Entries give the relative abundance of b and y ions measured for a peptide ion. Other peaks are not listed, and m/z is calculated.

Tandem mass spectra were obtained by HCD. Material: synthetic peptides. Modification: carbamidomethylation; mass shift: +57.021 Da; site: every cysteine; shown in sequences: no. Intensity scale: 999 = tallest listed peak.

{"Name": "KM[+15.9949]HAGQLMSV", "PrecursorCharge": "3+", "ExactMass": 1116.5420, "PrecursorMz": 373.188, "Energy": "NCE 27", "mz": [391.703, 205.118, 335.160, 118.086, 669.314, 782.398, 457.223, 500.739, 413.197, 336.159, 484.234, 541.255, 421.713], "intensity": [999, 609, 599, 529, 330, 220, 170, 80, 60, 30, 30, 30, 20], "label": ["b7^2", "y2", "b6^2", "y1", "b6", "b7", "b8^2", "b9^2", "b3", "y3", "b4", "b5", "y8^2"]}

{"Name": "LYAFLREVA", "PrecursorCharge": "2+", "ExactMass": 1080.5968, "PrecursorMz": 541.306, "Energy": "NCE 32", "mz": [805.457, 734.420, 277.155, 968.520, 587.351, 348.192, 474.267, 893.488], "intensity": [999, 310, 280, 180, 150, 80, 60, 50], "label": ["y7", "y6", "b2", "y8", "y5", "b3", "y4", "b7"]}

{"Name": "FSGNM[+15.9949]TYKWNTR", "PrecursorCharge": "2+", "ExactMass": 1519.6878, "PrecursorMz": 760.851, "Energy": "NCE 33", "mz": [576.289, 968.495, 704.384, 867.447, 390.210, 687.317, 643.801, 175.119, 235.108, 615.290, 276.167, 558.269, 406.172, 1115.530, 553.208, 1373.627], "intensity": [999, 649, 599, 579, 370, 360, 340, 280, 180, 130, 120, 120, 90, 90, 50, 30], "label": ["y4", "y7", "y5", "y6", "y3", "y11^2", "y10^2", "y1", "b2", "y9^2", "y2", "y8^2", "b4", "y8", "b5", "y11"]}

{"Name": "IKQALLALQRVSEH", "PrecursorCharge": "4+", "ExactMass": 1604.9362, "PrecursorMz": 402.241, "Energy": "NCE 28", "mz": [470.254, 526.796, 434.735, 156.077, 441.282, 554.366, 378.193, 498.291, 755.379, 372.151, 868.464, 277.687, 370.245, 242.186, 285.119, 351.533, 583.338, 618.857, 627.321, 667.450, 939.501, 221.145, 290.159], "intensity": [999, 500, 390, 340, 170, 170, 120, 90, 60, 40, 40, 30, 30, 20, 20, 20, 20, 20, 20, 20, 20, 10, 10], "label": ["y8^2", "y9^2", "y7^2", "y1", "b4", "b5", "y6^2", "y13^3", "y6", "y3", "y7", "b5^2", "b3", "b2", "y2", "y9^3", "y10^2", "y11^2", "y5", "b6", "y8", "b4^2", "y7^3"]}

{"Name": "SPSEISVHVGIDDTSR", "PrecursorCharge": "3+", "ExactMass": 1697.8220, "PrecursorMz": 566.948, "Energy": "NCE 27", "mz": [757.876, 763.358, 649.839, 185.092, 593.297, 714.360, 419.209, 500.246, 862.427, 363.199, 401.167, 706.337, 999.485, 478.226, 549.781, 719.346, 806.402, 468.743, 272.124, 431.717, 497.254, 837.410, 514.251, 762.862, 175.119, 700.351, 601.283, 611.309, 668.823, 993.500, 1185.586], "intensity": [999, 489, 372, 308, 255, 223, 202, 191, 170, 74, 74, 74, 74, 64, 64, 64, 64, 53, 42, 42, 42, 42, 32, 32, 21, 21, 11, 11, 11, 11, 11], "label": ["y14^2", "y7", "y12^2", "b2", "y11^2", "y13^2", "b8^2", "y9^2", "y8", "y3", "b4", "y6", "y9", "y4", "y10^2", "b14^2", "y15^2", "b9^2", "b3", "y8^2", "b10^2", "b8", "b5", "b15^2", "y1", "b7", "b6", "b12^2", "b13^2", "b10", "y11"]}

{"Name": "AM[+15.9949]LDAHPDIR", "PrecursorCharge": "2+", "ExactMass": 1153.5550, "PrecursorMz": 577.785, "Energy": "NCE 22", "mz": [288.203, 867.367, 500.283, 655.287, 936.490, 219.080, 637.342, 468.749, 708.379, 823.406, 447.191, 542.266, 518.228, 175.119, 332.164, 403.230, 412.206, 980.451], "intensity": [999, 709, 290, 230, 160, 150, 120, 110, 110, 100, 60, 60, 50, 40, 30, 20, 20, 20], "label": ["y2", "b8", "y4", "b6", "y8", "b2", "y5", "y8^2", "y6", "y7", "b4", "y9^2", "b5", "y1", "b3", "y3", "y7^2", "b9"]}

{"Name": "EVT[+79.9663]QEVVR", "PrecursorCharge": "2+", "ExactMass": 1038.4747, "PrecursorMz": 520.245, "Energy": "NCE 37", "mz": [502.298, 373.256, 175.119, 630.357, 274.187, 229.118, 811.371, 315.682, 410.132], "intensity": [999, 619, 569, 490, 390, 90, 30, 20, 10], "label": ["y4", "y3", "y1", "y5", "y2", "b2", "y6", "y5^2", "b3"]}